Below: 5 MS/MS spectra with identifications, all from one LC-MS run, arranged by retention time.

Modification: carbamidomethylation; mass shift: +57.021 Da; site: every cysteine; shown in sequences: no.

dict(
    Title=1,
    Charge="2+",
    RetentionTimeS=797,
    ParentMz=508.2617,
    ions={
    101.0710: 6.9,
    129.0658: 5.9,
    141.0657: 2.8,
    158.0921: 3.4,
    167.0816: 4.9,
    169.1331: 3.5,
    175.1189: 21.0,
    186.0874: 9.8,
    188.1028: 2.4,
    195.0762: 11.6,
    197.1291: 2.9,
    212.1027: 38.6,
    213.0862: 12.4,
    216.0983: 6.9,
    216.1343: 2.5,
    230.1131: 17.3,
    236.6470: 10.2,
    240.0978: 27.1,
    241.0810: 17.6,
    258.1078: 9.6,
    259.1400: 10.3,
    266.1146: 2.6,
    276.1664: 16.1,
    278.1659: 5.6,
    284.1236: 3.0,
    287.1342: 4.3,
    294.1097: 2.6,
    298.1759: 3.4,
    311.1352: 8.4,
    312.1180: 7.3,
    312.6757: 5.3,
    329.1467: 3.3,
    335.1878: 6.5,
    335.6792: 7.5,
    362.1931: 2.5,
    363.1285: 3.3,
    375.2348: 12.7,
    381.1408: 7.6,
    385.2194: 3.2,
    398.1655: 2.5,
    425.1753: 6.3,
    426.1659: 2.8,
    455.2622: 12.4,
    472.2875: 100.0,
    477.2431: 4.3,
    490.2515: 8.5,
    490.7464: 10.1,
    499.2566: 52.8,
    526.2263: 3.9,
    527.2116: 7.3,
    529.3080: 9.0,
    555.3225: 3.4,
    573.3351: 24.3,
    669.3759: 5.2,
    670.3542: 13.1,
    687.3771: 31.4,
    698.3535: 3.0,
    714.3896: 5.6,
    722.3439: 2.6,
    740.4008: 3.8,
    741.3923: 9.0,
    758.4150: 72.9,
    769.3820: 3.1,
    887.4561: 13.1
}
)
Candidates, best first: {"QEANTPVTR": "firm"}
Modified residues: none
Calculated monoisotopic mass: 1014.5094 Da
Bond coverage: 8 of 8
Measured neutral mass: 1014.509 Da
Explained peaks:
- y4, 472.29
- y7, 758.42
- parent-H2O 2+, 499.26
- y6, 687.38
- b2-H2O, 240.10
- y5, 573.34
- y1, 175.12
- b2-NH3, 241.08
- a2, 230.11
- y2, 276.17
- y6-NH3, 670.35
- y8, 887.46
- y3, 375.23
- y4-NH3, 455.26
- y2-NH3, 259.14
- y4 2+, 236.65
- internal AN, 186.09
- b2, 258.11
- y7-NH3, 741.39
- b3-H2O, 311.14
- y6-NH3 2+, 335.68
- b3-NH3, 312.12
- b5-NH3, 527.21
- a1, 101.07
- internal NT, 216.10
- y6-H2O 2+, 335.19
- b4-H2O, 425.18
- y5-H2O 2+, 278.17
- internal ANT, 287.13
- b5-H2O, 526.23
- y7-H2O, 740.40
- internal PV-CO, 169.13
- internal TPV, 298.18
- y1-NH3, 158.09
- y5-H2O, 555.32
- b3, 329.15
- internal PV, 197.13
- b4-NH3, 426.17
- b7-H2O, 722.34
- internal NT-CO, 188.10

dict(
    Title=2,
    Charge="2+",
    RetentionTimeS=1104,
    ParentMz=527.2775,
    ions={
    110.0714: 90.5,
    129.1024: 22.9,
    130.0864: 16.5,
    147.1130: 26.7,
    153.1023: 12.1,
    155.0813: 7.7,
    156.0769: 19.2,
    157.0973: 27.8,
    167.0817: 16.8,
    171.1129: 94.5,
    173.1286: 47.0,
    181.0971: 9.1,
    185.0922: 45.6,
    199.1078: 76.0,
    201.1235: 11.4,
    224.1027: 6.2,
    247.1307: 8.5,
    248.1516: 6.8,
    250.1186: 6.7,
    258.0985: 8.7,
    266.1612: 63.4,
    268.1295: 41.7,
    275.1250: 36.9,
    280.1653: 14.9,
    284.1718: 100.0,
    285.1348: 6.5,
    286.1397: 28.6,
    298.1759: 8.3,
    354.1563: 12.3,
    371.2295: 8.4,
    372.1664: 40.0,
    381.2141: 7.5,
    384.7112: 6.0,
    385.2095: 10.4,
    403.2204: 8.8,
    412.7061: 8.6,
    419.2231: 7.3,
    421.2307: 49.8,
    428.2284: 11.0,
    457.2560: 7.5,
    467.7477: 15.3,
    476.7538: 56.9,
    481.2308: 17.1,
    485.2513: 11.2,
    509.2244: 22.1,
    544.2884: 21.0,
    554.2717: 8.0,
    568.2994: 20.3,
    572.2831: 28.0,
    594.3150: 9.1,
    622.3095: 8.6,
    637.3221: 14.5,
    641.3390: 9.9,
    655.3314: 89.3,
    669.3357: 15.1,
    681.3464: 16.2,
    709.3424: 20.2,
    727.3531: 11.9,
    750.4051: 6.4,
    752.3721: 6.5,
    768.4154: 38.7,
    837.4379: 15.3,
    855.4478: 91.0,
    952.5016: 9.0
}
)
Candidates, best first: {"TPSISFHHK": "firm"}
Modified residues: none
Calculated monoisotopic mass: 1052.5403 Da
Bond coverage: 8 of 8
Measured neutral mass: 1052.540 Da
Explained peaks:
- y2, 284.17
- a2, 171.11
- y7, 855.45
- Imm-H, 110.07
- y5, 655.33
- b2, 199.11
- y2-H2O, 266.16
- y8 2+, 476.75
- y3, 421.23
- internal SI-CO, 173.13
- internal PS, 185.09
- b3-H2O, 268.13
- internal SFH, 372.17
- y6, 768.42
- internal HH, 275.13
- b3, 286.14
- internal PS-CO, 157.10
- y1, 147.11
- y1-H2O, 129.10
- internal SFHH, 509.22
- y4, 568.30
- internal PS-H2O, 167.08
- y1-NH3, 130.09
- y8-H2O 2+, 467.75
- y7-H2O, 837.44
- internal PSISFH, 669.34
- internal PSI-H2O, 280.17
- y5-H2O, 637.32
- internal SFH-H2O, 354.16
- internal SI, 201.12
- internal ISFH, 485.25
- y7 2+, 428.23
- internal PSIS, 385.21
- b2-H2O, 181.10
- y8, 952.50
- y3-H2O, 403.22
- internal HH-CO, 247.13
- internal PSI, 298.18
- b4-H2O, 381.21
- y7-H2O 2+, 419.22
- internal FH, 285.13
- b7-H2O, 752.37
- y6-H2O, 750.41
- y6 2+, 384.71

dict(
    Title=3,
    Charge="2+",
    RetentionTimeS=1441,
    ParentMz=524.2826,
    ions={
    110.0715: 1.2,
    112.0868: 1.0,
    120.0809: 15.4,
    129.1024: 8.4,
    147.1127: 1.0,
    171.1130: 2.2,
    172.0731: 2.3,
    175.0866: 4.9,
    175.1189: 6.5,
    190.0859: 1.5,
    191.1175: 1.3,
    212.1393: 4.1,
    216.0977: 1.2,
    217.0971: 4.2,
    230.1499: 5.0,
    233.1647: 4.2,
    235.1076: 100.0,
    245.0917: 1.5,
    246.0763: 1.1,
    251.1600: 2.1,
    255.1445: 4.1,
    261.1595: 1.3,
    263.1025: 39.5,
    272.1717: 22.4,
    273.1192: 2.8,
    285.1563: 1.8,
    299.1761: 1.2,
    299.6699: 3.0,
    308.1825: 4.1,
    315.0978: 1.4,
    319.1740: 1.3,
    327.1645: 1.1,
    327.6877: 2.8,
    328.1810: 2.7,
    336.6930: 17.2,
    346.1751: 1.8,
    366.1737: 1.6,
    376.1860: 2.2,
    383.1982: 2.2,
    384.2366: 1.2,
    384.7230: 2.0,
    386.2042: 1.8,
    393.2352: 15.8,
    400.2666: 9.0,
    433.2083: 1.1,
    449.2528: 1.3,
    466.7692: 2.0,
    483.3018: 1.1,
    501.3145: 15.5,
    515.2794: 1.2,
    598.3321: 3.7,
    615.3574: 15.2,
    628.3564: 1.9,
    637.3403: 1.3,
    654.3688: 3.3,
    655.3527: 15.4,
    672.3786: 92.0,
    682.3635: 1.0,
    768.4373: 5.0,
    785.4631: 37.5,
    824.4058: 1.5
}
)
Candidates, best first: {"DFLGNTKPR": "firm"}
Modified residues: none
Calculated monoisotopic mass: 1046.5509 Da
Bond coverage: 8 of 8
Measured neutral mass: 1046.551 Da
Explained peaks:
- a2, 235.11
- y6, 672.38
- b2, 263.10
- y7, 785.46
- y2, 272.17
- y6 2+, 336.69
- y7 2+, 393.24
- y4, 501.31
- Imm-F, 120.08
- y6-NH3, 655.35
- y5, 615.36
- y3, 400.27
- y1, 175.12
- internal TK, 230.15
- y7-NH3, 768.44
- internal FL-CO, 233.16
- y5 2+, 308.18
- y2-NH3, 255.14
- internal TK-H2O, 212.14
- y5-NH3, 598.33
- y6-H2O, 654.37
- y5-NH3 2+, 299.67
- y6-H2O 2+, 327.69
- internal GNT, 273.12
- y6-NH3 2+, 328.18
- internal GN, 172.07
- b3, 376.19
- internal LG, 171.11
- y4 2+, 251.16
- y7-NH3 2+, 384.72
- y8 2+, 466.77
- internal LGN, 285.16
- internal LGNT, 386.20
- b2-H2O, 245.09
- internal FL, 261.16
- internal NT, 216.10
- parent-H2O 2+, 515.28
- y5-H2O 2+, 299.18
- y4-H2O, 483.30
- b4, 433.21
- Imm-R-NH3, 112.09

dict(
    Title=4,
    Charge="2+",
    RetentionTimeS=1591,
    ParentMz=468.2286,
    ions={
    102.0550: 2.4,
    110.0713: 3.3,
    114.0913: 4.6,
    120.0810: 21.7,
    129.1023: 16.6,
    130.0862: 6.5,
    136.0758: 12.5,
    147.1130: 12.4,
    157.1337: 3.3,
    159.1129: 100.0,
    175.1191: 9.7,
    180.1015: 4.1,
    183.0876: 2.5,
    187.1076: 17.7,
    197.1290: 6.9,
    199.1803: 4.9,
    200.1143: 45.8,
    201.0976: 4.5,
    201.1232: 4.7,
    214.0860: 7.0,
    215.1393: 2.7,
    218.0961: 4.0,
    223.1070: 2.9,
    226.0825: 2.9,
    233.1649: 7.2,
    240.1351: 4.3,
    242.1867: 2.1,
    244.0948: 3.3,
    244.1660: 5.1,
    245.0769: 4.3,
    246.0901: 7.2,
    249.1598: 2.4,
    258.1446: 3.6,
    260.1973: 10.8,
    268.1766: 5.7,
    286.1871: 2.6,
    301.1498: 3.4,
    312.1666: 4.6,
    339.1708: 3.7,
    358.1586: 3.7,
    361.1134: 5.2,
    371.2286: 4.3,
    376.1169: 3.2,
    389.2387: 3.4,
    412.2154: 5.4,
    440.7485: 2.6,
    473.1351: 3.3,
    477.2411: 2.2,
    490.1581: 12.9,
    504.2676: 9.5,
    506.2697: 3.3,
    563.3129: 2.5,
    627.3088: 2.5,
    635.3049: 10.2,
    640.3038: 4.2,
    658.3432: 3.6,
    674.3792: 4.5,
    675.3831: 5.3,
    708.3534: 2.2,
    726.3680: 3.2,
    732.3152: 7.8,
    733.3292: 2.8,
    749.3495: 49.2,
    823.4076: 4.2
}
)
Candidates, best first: {"SVNMDELK": "firm"}
Modified residues: none
Calculated monoisotopic mass: 934.4430 Da
Bond coverage: 6 of 7
Measured neutral mass: 934.443 Da
Explained peaks:
- a2, 159.11
- y6, 749.35
- b2, 187.11
- y1-H2O, 129.10
- internal NMDE, 490.16
- y1, 147.11
- y2, 260.20
- y5, 635.30
- y4, 504.27
- y6-NH3, 732.32
- internal NM, 246.09
- y1-NH3, 130.09
- y3-H2O, 371.23
- internal DE, 245.08
- internal NM-CO, 218.10
- internal DEL, 358.16
- b3, 301.15
- y3, 389.24
- internal MDE, 376.12
- Imm-E, 102.06
- y2-H2O, 242.19

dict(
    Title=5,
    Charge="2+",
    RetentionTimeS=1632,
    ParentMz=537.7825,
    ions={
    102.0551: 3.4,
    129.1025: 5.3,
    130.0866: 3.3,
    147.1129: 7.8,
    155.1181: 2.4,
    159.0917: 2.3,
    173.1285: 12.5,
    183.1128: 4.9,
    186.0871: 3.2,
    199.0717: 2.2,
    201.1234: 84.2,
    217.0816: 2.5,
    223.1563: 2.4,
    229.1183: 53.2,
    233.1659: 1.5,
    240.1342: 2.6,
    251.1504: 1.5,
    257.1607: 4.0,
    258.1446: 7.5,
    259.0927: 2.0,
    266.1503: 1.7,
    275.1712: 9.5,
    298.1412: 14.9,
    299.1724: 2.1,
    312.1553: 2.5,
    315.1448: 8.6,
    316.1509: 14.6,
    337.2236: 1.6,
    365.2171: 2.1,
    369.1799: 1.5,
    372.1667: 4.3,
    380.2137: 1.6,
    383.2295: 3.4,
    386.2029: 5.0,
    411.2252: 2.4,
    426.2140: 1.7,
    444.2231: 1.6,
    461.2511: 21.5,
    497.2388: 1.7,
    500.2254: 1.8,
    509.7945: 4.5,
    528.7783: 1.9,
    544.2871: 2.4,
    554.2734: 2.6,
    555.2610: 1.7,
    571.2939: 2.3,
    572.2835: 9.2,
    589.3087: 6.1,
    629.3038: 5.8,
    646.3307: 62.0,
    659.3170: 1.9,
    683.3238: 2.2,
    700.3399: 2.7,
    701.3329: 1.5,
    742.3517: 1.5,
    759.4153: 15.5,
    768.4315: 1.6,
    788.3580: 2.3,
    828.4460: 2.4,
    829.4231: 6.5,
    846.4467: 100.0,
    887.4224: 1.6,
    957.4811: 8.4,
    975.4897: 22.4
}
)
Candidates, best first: {"VESIGQWQK": "firm"}
Modified residues: none
Calculated monoisotopic mass: 1073.5506 Da
Bond coverage: 8 of 8
Measured neutral mass: 1073.550 Da
Explained peaks:
- y7, 846.45
- a2, 201.12
- y5, 646.33
- b2, 229.12
- y8, 975.49
- y3, 461.25
- y6, 759.42
- b3-H2O, 298.14
- b3, 316.15
- y2, 275.17
- y4-NH3, 572.28
- internal QW, 315.14
- y8-H2O, 957.48
- y1, 147.11
- y2-NH3, 258.14
- y7-NH3, 829.42
- y4, 589.31
- y5-NH3, 629.30
- y1-H2O, 129.10
- internal SIGQ, 386.20
- internal GQW, 372.17
- y2-H2O, 257.16
- Imm-E, 102.06
- y1-NH3, 130.09
- internal GQ, 186.09
- internal ES, 217.08
- b4-H2O, 411.23
- Imm-W, 159.09
- internal ES-H2O, 199.07
- internal IGQ, 299.17
- parent-H2O 2+, 528.78
- internal GQWQ, 500.23
- y6 2+, 380.21
- y3-NH3, 444.22

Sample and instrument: Experimental condition: run type: standard. Fragmentation technique: HCD. These are synthetic peptides, not a digest.